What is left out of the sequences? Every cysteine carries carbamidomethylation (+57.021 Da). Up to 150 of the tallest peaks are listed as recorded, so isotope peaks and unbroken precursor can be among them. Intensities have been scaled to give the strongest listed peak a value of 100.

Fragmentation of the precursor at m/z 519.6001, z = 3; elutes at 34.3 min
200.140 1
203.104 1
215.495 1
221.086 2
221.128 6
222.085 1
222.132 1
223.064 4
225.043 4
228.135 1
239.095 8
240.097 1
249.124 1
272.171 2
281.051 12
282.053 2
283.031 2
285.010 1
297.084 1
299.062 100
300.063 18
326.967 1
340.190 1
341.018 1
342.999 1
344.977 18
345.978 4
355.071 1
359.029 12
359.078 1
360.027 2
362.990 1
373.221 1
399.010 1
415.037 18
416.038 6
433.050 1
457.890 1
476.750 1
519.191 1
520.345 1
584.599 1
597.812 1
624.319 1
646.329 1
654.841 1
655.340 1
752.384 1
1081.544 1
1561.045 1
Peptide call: TFNLEK[Lactyl]QNHTPR (prob. 35%); another sequence or form (prob. 65%)
Labelled peaks: 272.171 y2 | 373.221 y3 | 624.319 y5 | 752.384 y6 | 476.750 y7²⁺ | 1081.544 y8 | 597.812 y9²⁺ | 654.841 y10²⁺ | 249.124 b2 | 646.329 y10-NH3²⁺ | 221.128 a2 | 222.132 a2 13C | 655.340 y10²⁺ 13C

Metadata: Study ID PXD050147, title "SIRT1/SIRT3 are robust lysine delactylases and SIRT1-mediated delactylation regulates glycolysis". The sample material stems from Homo sapiens. Recorded for this sample: strain: HepG2; material: cells; health: hepatoblastoma; genotype: wild type; extract: lysine lactylation peptide enrichment (pan anti-Kla). Proteins were proteolysed with trypsin. Which instrument and fragmentation? Q Exactive HF and HCD.